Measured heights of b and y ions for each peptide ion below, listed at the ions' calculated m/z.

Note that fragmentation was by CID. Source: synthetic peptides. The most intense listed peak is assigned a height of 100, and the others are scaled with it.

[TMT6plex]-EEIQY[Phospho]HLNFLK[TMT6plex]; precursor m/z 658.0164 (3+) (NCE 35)
mass_to_charge:359.213, rel:5, ann:b1
mass_to_charge:376.276, rel:38, ann:y1
mass_to_charge:488.255, rel:9, ann:b2
mass_to_charge:489.360, rel:36, ann:y2
mass_to_charge:500.811, rel:8, ann:y6²⁺
mass_to_charge:555.247, rel:100, ann:b6²⁺
mass_to_charge:601.339, rel:14, ann:b3
mass_to_charge:611.789, rel:39, ann:b7²⁺
mass_to_charge:622.326, rel:6, ann:y7²⁺
mass_to_charge:636.428, rel:43, ann:y3
mass_to_charge:668.810, rel:42, ann:b8²⁺
mass_to_charge:729.398, rel:26, ann:b4
mass_to_charge:742.897, rel:51, ann:y9²⁺
mass_to_charge:750.471, rel:76, ann:y4
mass_to_charge:798.887, rel:10, ann:b10²⁺
mass_to_charge:863.555, rel:25, ann:y5
mass_to_charge:972.428, rel:28, ann:b5
mass_to_charge:1000.614, rel:3, ann:y6
mass_to_charge:1109.487, rel:4, ann:b6

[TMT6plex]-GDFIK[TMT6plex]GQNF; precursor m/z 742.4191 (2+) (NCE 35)
mass_to_charge:280.129, rel:1, ann:y2
mass_to_charge:287.192, rel:6, ann:b1
mass_to_charge:402.219, rel:92, ann:b2
mass_to_charge:510.318, rel:68, ann:b5²⁺
mass_to_charge:538.829, rel:22, ann:b6²⁺
mass_to_charge:549.287, rel:24, ann:b3
mass_to_charge:602.858, rel:94, ann:b7²⁺
mass_to_charge:659.880, rel:100, ann:b8²⁺
mass_to_charge:662.371, rel:27, ann:b4
mass_to_charge:822.467, rel:39, ann:y5
mass_to_charge:935.551, rel:20, ann:y6
mass_to_charge:1019.629, rel:8, ann:b5
mass_to_charge:1076.651, rel:5, ann:b6
mass_to_charge:1082.620, rel:88, ann:y7
mass_to_charge:1197.646, rel:7, ann:y8
mass_to_charge:1204.709, rel:3, ann:b7

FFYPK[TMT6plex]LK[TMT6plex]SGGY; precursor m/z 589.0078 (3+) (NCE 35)
mass_to_charge:182.081, rel:1, ann:y1
mass_to_charge:239.103, rel:2, ann:y2
mass_to_charge:295.144, rel:13, ann:b2
mass_to_charge:296.124, rel:3, ann:y3
mass_to_charge:383.156, rel:5, ann:y4
mass_to_charge:456.763, rel:4, ann:b5²⁺
mass_to_charge:458.207, rel:7, ann:b3
mass_to_charge:513.305, rel:4, ann:b6²⁺
mass_to_charge:605.882, rel:2, ann:y7²⁺
mass_to_charge:654.408, rel:100, ann:y8²⁺
mass_to_charge:691.934, rel:20, ann:b7²⁺
mass_to_charge:735.450, rel:39, ann:b8²⁺
mass_to_charge:740.414, rel:4, ann:y5
mass_to_charge:763.960, rel:3, ann:b9²⁺
mass_to_charge:792.471, rel:4, ann:b10²⁺
mass_to_charge:809.474, rel:2, ann:y10²⁺
mass_to_charge:853.498, rel:2, ann:y6

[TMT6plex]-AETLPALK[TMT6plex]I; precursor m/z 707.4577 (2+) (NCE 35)
mass_to_charge:301.207, rel:7, ann:b1
mass_to_charge:385.771, rel:3, ann:y5²⁺
mass_to_charge:430.250, rel:24, ann:b2
mass_to_charge:489.360, rel:16, ann:y2
mass_to_charge:531.298, rel:35, ann:b3
mass_to_charge:602.444, rel:9, ann:y3
mass_to_charge:641.910, rel:72, ann:b8²⁺
mass_to_charge:644.382, rel:65, ann:b4
mass_to_charge:673.481, rel:5, ann:y4
mass_to_charge:741.434, rel:2, ann:b5
mass_to_charge:770.534, rel:100, ann:y5
mass_to_charge:812.472, rel:6, ann:b6
mass_to_charge:883.618, rel:15, ann:y6
mass_to_charge:925.556, rel:10, ann:b7
mass_to_charge:984.665, rel:20, ann:y7
mass_to_charge:1113.708, rel:10, ann:y8

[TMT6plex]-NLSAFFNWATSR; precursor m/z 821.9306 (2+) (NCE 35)
mass_to_charge:262.151, rel:4, ann:y2
mass_to_charge:344.213, rel:65, ann:b1
mass_to_charge:363.199, rel:5, ann:y3
mass_to_charge:434.236, rel:10, ann:y4
mass_to_charge:457.297, rel:44, ann:b2
mass_to_charge:544.329, rel:45, ann:b3
mass_to_charge:550.270, rel:1, ann:y9²⁺
mass_to_charge:615.366, rel:40, ann:b4
mass_to_charge:620.315, rel:16, ann:y5
mass_to_charge:734.358, rel:32, ann:y6
mass_to_charge:762.435, rel:59, ann:b5
mass_to_charge:881.426, rel:43, ann:y7
mass_to_charge:909.503, rel:32, ann:b6
mass_to_charge:1023.546, rel:64, ann:b7
mass_to_charge:1028.495, rel:51, ann:y8
mass_to_charge:1099.532, rel:51, ann:y9
mass_to_charge:1186.564, rel:100, ann:y10
mass_to_charge:1209.625, rel:21, ann:b8
mass_to_charge:1280.662, rel:19, ann:b9
mass_to_charge:1299.648, rel:48, ann:y11
mass_to_charge:1381.710, rel:9, ann:b10
mass_to_charge:1468.742, rel:12, ann:b11

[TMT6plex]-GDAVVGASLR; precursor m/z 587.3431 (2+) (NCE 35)
mass_to_charge:175.119, rel:8, ann:y1
mass_to_charge:287.192, rel:10, ann:b1
mass_to_charge:288.203, rel:4, ann:y2
mass_to_charge:375.235, rel:3, ann:y3
mass_to_charge:402.219, rel:83, ann:b2
mass_to_charge:446.272, rel:3, ann:y4
mass_to_charge:473.256, rel:23, ann:b3
mass_to_charge:503.294, rel:18, ann:y5
mass_to_charge:572.324, rel:63, ann:b4
mass_to_charge:602.362, rel:17, ann:y6
mass_to_charge:671.393, rel:41, ann:b5
mass_to_charge:701.430, rel:15, ann:y7
mass_to_charge:728.414, rel:23, ann:b6
mass_to_charge:772.468, rel:100, ann:y8
mass_to_charge:799.451, rel:32, ann:b7
mass_to_charge:886.483, rel:44, ann:b8
mass_to_charge:887.495, rel:21, ann:y9
mass_to_charge:999.567, rel:14, ann:b9

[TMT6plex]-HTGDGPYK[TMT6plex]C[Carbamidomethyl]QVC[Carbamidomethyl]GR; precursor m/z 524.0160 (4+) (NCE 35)
mass_to_charge:175.119, rel:2, ann:y1
mass_to_charge:184.118, rel:4, ann:b1²⁺
mass_to_charge:196.589, rel:1, ann:y3²⁺
mass_to_charge:232.140, rel:4, ann:y2
mass_to_charge:234.642, rel:7, ann:b2²⁺
mass_to_charge:246.123, rel:3, ann:y4²⁺
mass_to_charge:263.153, rel:7, ann:b3²⁺
mass_to_charge:310.153, rel:8, ann:y5²⁺
mass_to_charge:320.666, rel:35, ann:b4²⁺
mass_to_charge:349.177, rel:31, ann:b5²⁺
mass_to_charge:367.229, rel:28, ann:b1
mass_to_charge:379.534, rel:1, ann:y7³⁺
mass_to_charge:390.168, rel:15, ann:y6²⁺
mass_to_charge:392.171, rel:45, ann:y3
mass_to_charge:397.703, rel:25, ann:b6²⁺
mass_to_charge:438.912, rel:66, ann:b8³⁺
mass_to_charge:466.239, rel:100, ann:y9³⁺
mass_to_charge:468.277, rel:6, ann:b2
mass_to_charge:479.235, rel:16, ann:b7²⁺
mass_to_charge:485.246, rel:50, ann:y10³⁺
mass_to_charge:491.239, rel:52, ann:y4
mass_to_charge:492.255, rel:61, ann:b9³⁺
mass_to_charge:534.941, rel:10, ann:b10³⁺
mass_to_charge:542.596, rel:4, ann:y12³⁺
mass_to_charge:567.964, rel:25, ann:b11³⁺
mass_to_charge:568.797, rel:98, ann:y7²⁺
mass_to_charge:576.278, rel:22, ann:y13³⁺
mass_to_charge:619.298, rel:27, ann:y5
mass_to_charge:621.308, rel:4, ann:b12³⁺
mass_to_charge:640.325, rel:36, ann:b4
mass_to_charge:650.329, rel:58, ann:y8²⁺
mass_to_charge:657.864, rel:32, ann:b8²⁺
mass_to_charge:697.347, rel:30, ann:b5
mass_to_charge:698.855, rel:57, ann:y9²⁺
mass_to_charge:727.366, rel:93, ann:y10²⁺
mass_to_charge:737.879, rel:4, ann:b9²⁺
mass_to_charge:779.329, rel:40, ann:y6
mass_to_charge:784.879, rel:35, ann:y11²⁺
mass_to_charge:794.399, rel:2, ann:b6
mass_to_charge:801.909, rel:7, ann:b10²⁺
mass_to_charge:813.390, rel:11, ann:y12²⁺
mass_to_charge:851.443, rel:3, ann:b11²⁺
mass_to_charge:957.463, rel:1, ann:b7

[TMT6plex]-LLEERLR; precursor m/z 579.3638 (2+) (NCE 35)
mass_to_charge:175.119, rel:16, ann:y1
mass_to_charge:288.203, rel:25, ann:y2
mass_to_charge:343.254, rel:39, ann:b1
mass_to_charge:408.240, rel:2, ann:y6²⁺
mass_to_charge:435.766, rel:23, ann:b5²⁺
mass_to_charge:444.304, rel:100, ann:y3
mass_to_charge:456.338, rel:32, ann:b2
mass_to_charge:492.308, rel:29, ann:b6²⁺
mass_to_charge:573.347, rel:73, ann:y4
mass_to_charge:585.381, rel:90, ann:b3
mass_to_charge:702.389, rel:16, ann:y5
mass_to_charge:714.424, rel:98, ann:b4
mass_to_charge:815.473, rel:29, ann:y6
mass_to_charge:870.525, rel:25, ann:b5
mass_to_charge:983.609, rel:44, ann:b6

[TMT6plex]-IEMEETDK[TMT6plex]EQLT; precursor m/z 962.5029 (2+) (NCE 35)
mass_to_charge:343.254, rel:4, ann:b1
mass_to_charge:472.297, rel:13, ann:b2
mass_to_charge:603.337, rel:5, ann:b3
mass_to_charge:717.881, rel:15, ann:b8²⁺
mass_to_charge:726.858, rel:1, ann:y10²⁺
mass_to_charge:732.380, rel:12, ann:b4
mass_to_charge:782.402, rel:35, ann:b9²⁺
mass_to_charge:791.379, rel:5, ann:y11²⁺
mass_to_charge:846.432, rel:98, ann:b10²⁺
mass_to_charge:847.509, rel:45, ann:y5
mass_to_charge:861.423, rel:15, ann:b5
mass_to_charge:902.974, rel:100, ann:b11²⁺
mass_to_charge:1063.583, rel:10, ann:y7
mass_to_charge:1077.497, rel:50, ann:b7
mass_to_charge:1192.626, rel:7, ann:y8
mass_to_charge:1321.668, rel:5, ann:y9
mass_to_charge:1434.755, rel:2, ann:b8
mass_to_charge:1452.709, rel:8, ann:y10
mass_to_charge:1563.798, rel:4, ann:b9
mass_to_charge:1581.752, rel:7, ann:y11

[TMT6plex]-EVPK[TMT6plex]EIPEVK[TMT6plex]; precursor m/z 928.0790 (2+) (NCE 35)
mass_to_charge:359.213, rel:24, ann:b1
mass_to_charge:376.276, rel:18, ann:y1
mass_to_charge:458.281, rel:22, ann:b2
mass_to_charge:475.344, rel:22, ann:y2
mass_to_charge:521.321, rel:4, ann:b5²⁺
mass_to_charge:577.863, rel:6, ann:b6²⁺
mass_to_charge:604.387, rel:3, ann:y3
mass_to_charge:650.916, rel:2, ann:y7²⁺
mass_to_charge:690.911, rel:18, ann:b8²⁺
mass_to_charge:699.442, rel:100, ann:y8²⁺
mass_to_charge:701.440, rel:73, ann:y4
mass_to_charge:740.445, rel:11, ann:b9²⁺
mass_to_charge:748.976, rel:70, ann:y9²⁺
mass_to_charge:814.524, rel:21, ann:y5
mass_to_charge:912.592, rel:6, ann:b4
mass_to_charge:943.566, rel:7, ann:y6
mass_to_charge:1041.635, rel:32, ann:b5
mass_to_charge:1154.719, rel:48, ann:b6
mass_to_charge:1251.771, rel:2, ann:b7
mass_to_charge:1300.824, rel:3, ann:y7
mass_to_charge:1380.814, rel:22, ann:b8
mass_to_charge:1397.877, rel:61, ann:y8
mass_to_charge:1479.882, rel:16, ann:b9
mass_to_charge:1496.945, rel:12, ann:y9

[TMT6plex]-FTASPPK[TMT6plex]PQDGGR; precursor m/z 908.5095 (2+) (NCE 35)
mass_to_charge:289.162, rel:30, ann:y3
mass_to_charge:377.239, rel:17, ann:b1
mass_to_charge:404.189, rel:2, ann:y4
mass_to_charge:478.286, rel:22, ann:b2
mass_to_charge:532.247, rel:15, ann:y5
mass_to_charge:542.309, rel:3, ann:y8²⁺
mass_to_charge:549.323, rel:35, ann:b3
mass_to_charge:590.835, rel:21, ann:y9²⁺
mass_to_charge:594.363, rel:6, ann:b7²⁺
mass_to_charge:629.300, rel:37, ann:y6
mass_to_charge:634.351, rel:6, ann:y10²⁺
mass_to_charge:636.355, rel:67, ann:b4
mass_to_charge:669.870, rel:2, ann:y11²⁺
mass_to_charge:706.919, rel:1, ann:b9²⁺
mass_to_charge:720.394, rel:7, ann:y12²⁺
mass_to_charge:733.408, rel:3, ann:b5
mass_to_charge:764.432, rel:29, ann:b10²⁺
mass_to_charge:821.454, rel:12, ann:b12²⁺
mass_to_charge:830.461, rel:38, ann:b6
mass_to_charge:986.558, rel:5, ann:y7
mass_to_charge:1083.611, rel:20, ann:y8
mass_to_charge:1180.664, rel:100, ann:y9
mass_to_charge:1187.719, rel:30, ann:b7
mass_to_charge:1267.696, rel:26, ann:y10
mass_to_charge:1338.733, rel:14, ann:y11
mass_to_charge:1412.830, rel:3, ann:b9
mass_to_charge:1439.780, rel:20, ann:y12
mass_to_charge:1527.857, rel:61, ann:b10
mass_to_charge:1641.900, rel:7, ann:b12